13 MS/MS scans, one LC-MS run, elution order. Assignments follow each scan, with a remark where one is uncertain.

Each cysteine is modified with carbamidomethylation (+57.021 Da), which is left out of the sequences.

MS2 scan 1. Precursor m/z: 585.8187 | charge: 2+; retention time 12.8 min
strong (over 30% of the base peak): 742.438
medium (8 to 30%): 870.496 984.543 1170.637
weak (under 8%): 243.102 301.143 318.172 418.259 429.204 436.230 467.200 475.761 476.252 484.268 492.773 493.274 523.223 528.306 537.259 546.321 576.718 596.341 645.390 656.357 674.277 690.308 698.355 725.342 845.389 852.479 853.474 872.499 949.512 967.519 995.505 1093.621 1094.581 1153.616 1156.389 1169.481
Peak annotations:
| m/z | ion |
|---|---|
| 742.438 | y7 |
| 984.543 | y9 |
| 1170.637 | parent |
| 870.496 | y8 |
| 853.474 | y8-NH3 |
| 645.390 | y6 |
| 429.204 | b4 |
| 967.519 | y9-NH3 |
| 546.321 | y5 |
| 484.268 | y9-NH3²⁺ |
| 852.479 | y8-H2O |
| 301.143 | b3 |
| 528.306 | y5-H2O |
| 492.773 | y9²⁺ |
| 418.259 | y4 |
ID: SVNQPVQTGLK
Match probability: 0.99

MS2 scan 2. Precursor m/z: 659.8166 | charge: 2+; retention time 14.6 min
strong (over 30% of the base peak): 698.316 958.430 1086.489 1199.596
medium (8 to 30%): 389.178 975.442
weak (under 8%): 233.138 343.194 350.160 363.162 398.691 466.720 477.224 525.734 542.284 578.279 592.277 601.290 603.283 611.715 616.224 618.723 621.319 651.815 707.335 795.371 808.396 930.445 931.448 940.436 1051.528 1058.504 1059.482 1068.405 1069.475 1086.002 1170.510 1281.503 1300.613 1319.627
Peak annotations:
| m/z | ion |
|---|---|
| 1086.489 | b10 |
| 698.316 | b7 |
| 958.430 | b9 |
| 389.178 | PYQ internal |
| 795.371 | b8 |
| 621.319 | y5 |
| 343.194 | y3-H2O |
ID: RPASNGDPYQIT
Match probability: 0.90

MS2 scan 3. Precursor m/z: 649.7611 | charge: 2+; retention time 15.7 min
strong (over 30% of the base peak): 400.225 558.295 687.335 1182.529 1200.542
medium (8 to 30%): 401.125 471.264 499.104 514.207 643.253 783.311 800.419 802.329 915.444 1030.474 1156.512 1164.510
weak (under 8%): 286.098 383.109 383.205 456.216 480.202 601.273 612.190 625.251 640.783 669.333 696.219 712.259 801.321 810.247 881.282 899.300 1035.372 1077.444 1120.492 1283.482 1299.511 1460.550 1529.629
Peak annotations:
| m/z | ion |
|---|---|
| 687.335 | y7 |
| 558.295 | y6 |
| 400.225 | y4 |
| 800.419 | y8 |
| 643.253 | b6-H3PO4 |
| 915.444 | y9 |
| 401.125 | b4-H3PO4 |
| 499.104 | b4 |
| 1030.474 | y10 |
| 471.264 | y5 |
| 514.207 | b5-H3PO4 |
| 383.205 | y4-NH3 |
| 612.190 | b5 |
| 669.333 | y7-H2O |
| 801.321 | b8-H3PO4 |
| 810.247 | b7-H2O |
| 899.300 | b8 |
| 286.098 | b3-H3PO4 |
| 881.282 | b8-H2O |
ID: S(+79.97)TDDLESAPAGR
Match probability: 0.60
Runners-up: ST(+79.97)DDLESAPAGR, 0.35
The fragments leave the site open.

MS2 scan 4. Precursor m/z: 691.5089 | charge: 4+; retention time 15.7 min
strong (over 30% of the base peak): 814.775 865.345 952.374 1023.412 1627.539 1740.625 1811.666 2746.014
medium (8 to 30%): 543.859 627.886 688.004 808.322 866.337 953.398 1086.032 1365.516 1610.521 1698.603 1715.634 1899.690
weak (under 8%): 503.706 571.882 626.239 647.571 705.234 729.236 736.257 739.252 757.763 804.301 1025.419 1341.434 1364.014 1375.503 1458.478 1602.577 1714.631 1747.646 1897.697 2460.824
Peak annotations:
| m/z | ion |
|---|---|
| 952.374 | y9 |
| 1627.539 | b15 |
| 1740.625 | b16 |
| 1811.666 | b17 |
| 865.345 | y8 |
| 1023.412 | y10 |
| 808.322 | y7 |
| 1610.521 | b15-NH3 |
ID: ASQNTCPEICGGQGNIASGGNNCDTK and an iron(III) ion in place of three protons (+52.911 Da), position not fixed by the fragments
Match probability: 0.40
Runners-up: another sequence or form, 0.60

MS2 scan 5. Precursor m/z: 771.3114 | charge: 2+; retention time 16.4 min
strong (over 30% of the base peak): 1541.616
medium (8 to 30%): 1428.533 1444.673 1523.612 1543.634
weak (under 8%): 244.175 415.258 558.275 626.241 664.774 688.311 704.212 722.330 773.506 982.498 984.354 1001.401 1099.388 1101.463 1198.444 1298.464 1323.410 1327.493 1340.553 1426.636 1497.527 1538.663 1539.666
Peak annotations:
| m/z | ion |
|---|---|
| 1541.616 | parent |
| 1428.533 | y12 |
| 1327.493 | y11 |
| 1099.388 | y9 |
| 1198.444 | y10 |
| 984.354 | y8 |
| 688.311 | y6 |
| 722.330 | parent-H3PO4²⁺ |
| 1298.464 | b11 |
| 1001.401 | y9-H3PO4 |
| 558.275 | b5 |
ID: ITEVDS(+79.97)EDEEAPK
Match probability: 0.95

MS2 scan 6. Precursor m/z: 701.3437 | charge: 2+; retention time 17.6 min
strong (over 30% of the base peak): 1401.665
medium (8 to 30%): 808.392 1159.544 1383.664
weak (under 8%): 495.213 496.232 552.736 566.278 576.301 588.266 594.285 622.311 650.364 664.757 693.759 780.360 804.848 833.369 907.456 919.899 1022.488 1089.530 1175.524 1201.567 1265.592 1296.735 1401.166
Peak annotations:
| m/z | ion |
|---|---|
| 1401.665 | parent |
| 1159.544 | y10 |
| 808.392 | y7 |
| 1022.488 | y9 |
| 907.456 | y8 |
| 622.311 | y6 |
| 594.285 | b5 |
| 495.213 | b4 |
| 780.360 | b6 |
ID: ELHDVWSTGTTR
Match probability: 0.90

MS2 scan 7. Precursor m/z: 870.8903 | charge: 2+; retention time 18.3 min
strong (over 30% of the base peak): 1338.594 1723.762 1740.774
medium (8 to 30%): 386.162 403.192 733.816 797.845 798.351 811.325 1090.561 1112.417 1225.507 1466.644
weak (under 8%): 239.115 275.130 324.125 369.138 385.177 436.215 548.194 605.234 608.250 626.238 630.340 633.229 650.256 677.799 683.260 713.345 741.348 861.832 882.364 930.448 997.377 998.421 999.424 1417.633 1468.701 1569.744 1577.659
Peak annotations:
| m/z | ion |
|---|---|
| 1740.774 | parent |
| 1338.594 | b13 |
| 1225.507 | b12 |
| 386.162 | y3-NH3 |
| 733.816 | b14²⁺ |
| 1466.644 | b14 |
| 403.192 | y3 |
| 1112.417 | b11 |
| 797.845 | b15²⁺ |
| 811.325 | b8 |
| 683.260 | b7 |
| 882.364 | b9 |
| 626.238 | b6 |
| 1577.659 | b15-NH3 |
| 930.448 | y8 |
| 548.194 | b11-NH3²⁺ |
| 275.130 | y2 |
| 997.377 | b10 |
| 1417.633 | y13 |
| 608.250 | b6-H2O |
| 324.125 | b3 |
ID: DAHSTNGQADDLIQQQ
Match probability: 0.99

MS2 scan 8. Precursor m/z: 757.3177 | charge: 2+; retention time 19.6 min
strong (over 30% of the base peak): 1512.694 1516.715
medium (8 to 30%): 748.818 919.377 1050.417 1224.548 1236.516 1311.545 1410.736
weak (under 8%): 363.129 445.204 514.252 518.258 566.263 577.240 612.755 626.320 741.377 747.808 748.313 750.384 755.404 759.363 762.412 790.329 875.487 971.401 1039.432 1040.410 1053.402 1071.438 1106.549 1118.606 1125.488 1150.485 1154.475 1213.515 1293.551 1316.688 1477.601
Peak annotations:
| m/z | ion |
|---|---|
| 1050.417 | y9 |
| 919.377 | y8 |
| 748.818 | parent-NH3²⁺ isotope |
| 1236.516 | y11 |
| 748.313 | parent-NH3²⁺ |
| 790.329 | y7 |
| 747.808 | parent-H2O²⁺ |
| 445.204 | b4-H2O |
ID: FESVMECDEPAAK as its M+1 isotope
Match probability: 0.85
Runners-up: another sequence or form, 0.15

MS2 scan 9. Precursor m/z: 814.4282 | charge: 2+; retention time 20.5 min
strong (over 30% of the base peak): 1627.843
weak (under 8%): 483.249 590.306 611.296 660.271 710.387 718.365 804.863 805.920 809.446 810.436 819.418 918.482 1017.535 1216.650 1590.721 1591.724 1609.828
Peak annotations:
| m/z | ion |
|---|---|
| 1627.843 | parent |
| 918.482 | y8 |
| 809.446 | b8 |
| 710.387 | b7 |
| 1216.650 | y11 |
| 1017.535 | y9 |
| 805.920 | parent-NH3²⁺ |
| 819.418 | y7 |
| 483.249 | b5 |
| 718.365 | y6 |
| 590.306 | y5 |
ID: PQSVAQVVTQQDVTK
Match probability: 0.90

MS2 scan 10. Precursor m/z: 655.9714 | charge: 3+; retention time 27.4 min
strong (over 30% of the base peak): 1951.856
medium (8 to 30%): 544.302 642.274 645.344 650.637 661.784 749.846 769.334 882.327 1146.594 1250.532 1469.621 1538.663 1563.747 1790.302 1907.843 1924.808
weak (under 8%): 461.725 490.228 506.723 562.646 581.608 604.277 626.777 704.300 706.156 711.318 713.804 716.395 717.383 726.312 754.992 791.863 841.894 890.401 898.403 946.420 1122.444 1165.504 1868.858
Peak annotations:
| m/z | ion |
|---|---|
| 645.344 | y6 |
| 1250.532 | b11 |
| 544.302 | y5 |
| 1122.444 | b10 |
| 716.395 | y7 |
ID: VGVELSQDLQQATPAQTK with an iron(III) ion in place of three protons (+52.911 Da); the site is not settled
Match probability: 0.40
Runners-up: another sequence or form, 0.60

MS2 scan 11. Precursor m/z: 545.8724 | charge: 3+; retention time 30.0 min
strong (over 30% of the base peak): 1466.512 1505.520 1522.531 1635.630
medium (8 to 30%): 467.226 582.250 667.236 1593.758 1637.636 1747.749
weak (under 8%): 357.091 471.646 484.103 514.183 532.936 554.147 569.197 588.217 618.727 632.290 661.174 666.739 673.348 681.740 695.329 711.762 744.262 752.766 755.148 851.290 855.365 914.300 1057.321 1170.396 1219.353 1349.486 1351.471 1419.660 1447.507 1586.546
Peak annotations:
| m/z | ion |
|---|---|
| 1522.531 | y12 |
| 467.226 | y3 |
| 582.250 | y4 |
| 667.236 | y10-NH3²⁺ |
| 695.329 | y5 |
| 1447.507 | y11-H2O |
| 752.766 | y12-H2O²⁺ |
| 855.365 | y6 |
| 666.739 | y10-H2O²⁺ |
ID: LGDDVVECLDYER + an iron(III) ion in place of three protons (+52.911 Da) (site open)
Match probability: 0.40
Runners-up: another sequence or form, 0.60

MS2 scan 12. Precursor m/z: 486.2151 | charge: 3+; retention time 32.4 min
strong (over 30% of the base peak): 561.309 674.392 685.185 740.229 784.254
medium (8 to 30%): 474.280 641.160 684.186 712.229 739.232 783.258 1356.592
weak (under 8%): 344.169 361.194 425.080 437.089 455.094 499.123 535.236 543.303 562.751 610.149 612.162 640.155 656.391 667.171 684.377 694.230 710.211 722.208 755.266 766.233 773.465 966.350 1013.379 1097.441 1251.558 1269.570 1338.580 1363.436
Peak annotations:
| m/z | ion |
|---|---|
| 561.309 | y4 |
| 674.392 | y5 |
| 474.280 | y3 |
| 783.258 | b7 |
| 684.186 | b6 |
| 1338.580 | y11-NH3 |
| 1251.558 | y10-NH3 |
| 344.169 | y2-NH3 |
| 361.194 | y2 |
| 766.233 | b7-NH3 |
| 656.391 | y5-H2O |
| 773.465 | y6 |
| 543.303 | y4-H2O |
| 966.350 | b9-NH3 |
ID: TSQQEGVLSLWR, carrying an iron(III) ion in place of three protons (+52.911 Da) at an undetermined site
Match probability: 0.40
Runners-up: another sequence or form, 0.60

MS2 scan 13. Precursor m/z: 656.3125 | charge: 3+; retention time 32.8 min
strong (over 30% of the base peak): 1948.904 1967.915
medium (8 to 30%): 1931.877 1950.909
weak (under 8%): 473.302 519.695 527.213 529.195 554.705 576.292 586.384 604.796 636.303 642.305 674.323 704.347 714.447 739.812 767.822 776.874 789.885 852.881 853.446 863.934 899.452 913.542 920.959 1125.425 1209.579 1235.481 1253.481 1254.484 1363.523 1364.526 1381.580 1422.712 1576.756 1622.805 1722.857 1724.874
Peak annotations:
| m/z | ion |
|---|---|
| 714.447 | y7 |
| 1722.857 | y16 |
| 586.384 | y6 |
| 473.302 | y5 |
| 1254.484 | b11 isotope |
| 1422.712 | y13 |
| 1253.481 | b11 |
| 1125.425 | b10 |
| 1364.526 | b12-NH3 |
| 913.542 | y9 |
| 1363.523 | b12-H2O |
| 1235.481 | b11-H2O |
| 604.796 | y11²⁺ |
| 527.213 | b5-H2O |
ID: EDTAQTIIEAQQLGVAVK with an iron(III) ion in place of three protons (+52.911 Da); the site is not settled
Match probability: 0.40
Runners-up: another sequence or form, 0.60

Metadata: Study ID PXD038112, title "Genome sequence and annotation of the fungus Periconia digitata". This one is from Periconia digitata. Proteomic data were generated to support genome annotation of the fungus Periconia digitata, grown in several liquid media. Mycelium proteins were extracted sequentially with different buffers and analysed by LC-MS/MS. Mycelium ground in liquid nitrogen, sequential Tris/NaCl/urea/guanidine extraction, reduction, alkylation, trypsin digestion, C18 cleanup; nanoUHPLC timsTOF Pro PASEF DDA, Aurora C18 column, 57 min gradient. Conditions of this sample: strain: Y3 (CNCM I-4278); material: mycelium. Proteins were digested with trypsin. The data come from timsTOF Pro.